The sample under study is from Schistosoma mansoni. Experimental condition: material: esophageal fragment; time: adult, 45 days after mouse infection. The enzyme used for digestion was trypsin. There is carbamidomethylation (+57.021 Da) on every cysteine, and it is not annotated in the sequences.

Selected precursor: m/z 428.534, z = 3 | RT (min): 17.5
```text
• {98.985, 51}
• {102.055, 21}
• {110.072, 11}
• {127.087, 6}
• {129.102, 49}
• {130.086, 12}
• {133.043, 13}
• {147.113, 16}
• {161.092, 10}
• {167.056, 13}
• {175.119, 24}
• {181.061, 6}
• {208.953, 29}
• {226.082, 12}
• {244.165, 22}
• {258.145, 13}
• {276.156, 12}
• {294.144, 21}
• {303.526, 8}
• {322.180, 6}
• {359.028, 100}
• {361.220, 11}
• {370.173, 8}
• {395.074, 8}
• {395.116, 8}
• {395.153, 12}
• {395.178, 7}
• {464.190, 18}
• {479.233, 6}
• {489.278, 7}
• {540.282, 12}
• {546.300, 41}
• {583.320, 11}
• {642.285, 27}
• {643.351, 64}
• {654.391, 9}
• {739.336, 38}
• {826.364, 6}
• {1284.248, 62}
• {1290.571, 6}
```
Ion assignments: 147.113 -> y1 +K; 276.156 -> y2 +E; 642.285 -> y6; 739.336 -> y7 +P; 370.173 -> y7^2+; 826.364 -> y8 +S; 129.102 -> y1-18; 130.086 -> y1-17; 258.145 -> y2-18; 226.082 -> b2-18; 102.055 -> a1; 464.190 -> internal PGGHD; 110.072 -> Imm-H
Leading candidate: ENITSPGGHDEK
Estimated confidence: 0.90
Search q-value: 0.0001; From protein: Alpha N-terminal protein methyltransferase 1 (A0A5K4F2C4); Protein's organism: Schistosoma mansoni; Observed mass: 1282.580 Da
Likely interfering peptide: AKDPGATPGQSVR, 3+, precursor 428.56. Ions: 175.119 -> y1; 361.220 -> y3; 489.278 -> y4; 540.282 -> b6; 546.300 -> y5; 643.351 -> y6